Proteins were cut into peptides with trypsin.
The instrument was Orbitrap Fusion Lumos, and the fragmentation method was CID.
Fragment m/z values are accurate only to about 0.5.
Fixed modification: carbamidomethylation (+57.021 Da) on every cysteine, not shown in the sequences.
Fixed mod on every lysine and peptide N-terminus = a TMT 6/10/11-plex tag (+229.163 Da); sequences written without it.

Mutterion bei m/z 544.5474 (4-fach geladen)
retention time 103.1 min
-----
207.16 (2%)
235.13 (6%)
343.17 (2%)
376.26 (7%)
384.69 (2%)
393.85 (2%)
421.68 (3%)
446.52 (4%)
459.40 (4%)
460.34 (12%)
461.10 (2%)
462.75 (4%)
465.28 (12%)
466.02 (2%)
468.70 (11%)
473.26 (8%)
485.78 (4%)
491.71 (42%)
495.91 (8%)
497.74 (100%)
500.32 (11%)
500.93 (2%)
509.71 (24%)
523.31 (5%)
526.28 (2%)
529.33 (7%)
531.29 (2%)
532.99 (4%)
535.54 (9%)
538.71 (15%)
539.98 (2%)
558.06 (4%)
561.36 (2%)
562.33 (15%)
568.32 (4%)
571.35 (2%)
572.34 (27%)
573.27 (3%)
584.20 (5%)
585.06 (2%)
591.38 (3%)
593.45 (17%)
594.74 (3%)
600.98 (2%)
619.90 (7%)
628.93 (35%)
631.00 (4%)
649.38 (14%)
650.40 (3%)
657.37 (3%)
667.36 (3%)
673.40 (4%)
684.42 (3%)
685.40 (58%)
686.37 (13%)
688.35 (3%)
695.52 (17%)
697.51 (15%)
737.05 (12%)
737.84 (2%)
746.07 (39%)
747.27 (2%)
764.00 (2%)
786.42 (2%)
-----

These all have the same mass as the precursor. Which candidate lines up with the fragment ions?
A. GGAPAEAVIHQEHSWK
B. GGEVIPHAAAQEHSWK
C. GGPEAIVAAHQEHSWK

Answer: B
b and y ions that find a matching peak: 13 for A, 26 for B and 12 for C.

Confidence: very strong
Annotation: 497.74: y11+++, 685.40: b5, 746.07: y11++, 628.93: y9++, 572.34: b4, 509.71: b13+++, 695.52: b12++, 593.45: y8++, 538.71: b14+++, 562.33: y2, 697.51: y10++, 649.38: y3, 686.37: b5 iso1, 460.34: b7++, 465.28: y10+++, 737.05: y11-H2O++, 535.54: y12+++, 473.26: b3, 495.91: b8++, 376.26: y1, 650.40: y3 iso1, 573.27: b4 iso1, 667.36: b5-H2O, 764.00: b13++, 531.29: b9++, 786.42: y4